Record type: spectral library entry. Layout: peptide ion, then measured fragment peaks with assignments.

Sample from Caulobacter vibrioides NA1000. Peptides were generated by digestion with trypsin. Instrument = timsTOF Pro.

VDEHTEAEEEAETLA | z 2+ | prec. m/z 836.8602
215.146  0.09
284.127  0.16
302.141  0.08
304.178  0.13
328.134  0.09
345.158  0.08
475.223  0.13
481.210  0.08 "b4"
497.284  0.12
504.270  0.12 "y5"
506.723  0.08
520.719  0.10 "b9^2"
536.137  0.12
544.260  0.13
567.219  0.11
568.257  0.14
571.218  0.19
582.255  0.07 "b5"
585.238  0.13 "b10^2"
602.666  0.08
603.747  0.11
604.059  0.07
610.755  0.12
618.284  0.07
619.273  0.17
651.173  0.09
665.249  0.11
666.283  0.10
670.306  0.10
671.251  0.10
671.278  0.10
671.775  0.11
673.249  0.12
678.263  0.13
682.236  0.10
683.262  0.08
683.787  0.09
689.268  0.11
691.277  0.09
691.802  0.14
704.239  0.11
711.287  0.10 "b6"
714.792  0.09
717.778  0.18
719.304  0.13
722.297  0.12
726.790  0.62 "b13-H2O^2"
727.728  0.10
727.754  0.10
736.271  0.07
742.367  0.13
748.363  0.11
760.821  0.08
763.120  0.07
763.789  0.09
764.341  0.09
765.834  0.11
770.297  0.13
774.359  0.13
778.634  0.07
778.842  0.11
782.328  0.11 "b7"
785.347  0.10
791.781  0.09
792.873  0.09
793.819  0.13
799.253  0.09
808.857  0.13
815.843  0.11
823.368  0.10
828.360  0.08 "parent-NH3^2"
829.350  0.07
832.908  0.16
833.898  0.14
842.447  0.09
843.942  0.09
844.917  0.08
846.865  0.09
851.262  0.07
937.382  0.08
959.354  0.07
985.489  0.07
1040.420  0.12 "b9"
1041.402  0.08
1071.370  0.08
1080.516  0.08
1084.434  0.08
1169.471  0.12 "b10"
1170.563  0.07
1240.490  0.71 "b11"
1329.557  0.07 "y12"
1369.534  1.00 "b12"
1371.543  0.12
1424.566  0.33
1452.588  0.82 "b13-H2O"
1469.593  0.47
1547.365  0.07
1565.671  0.50 "b14-H2O"
1674.725  0.32
1678.848  0.55
Est. probability: 99%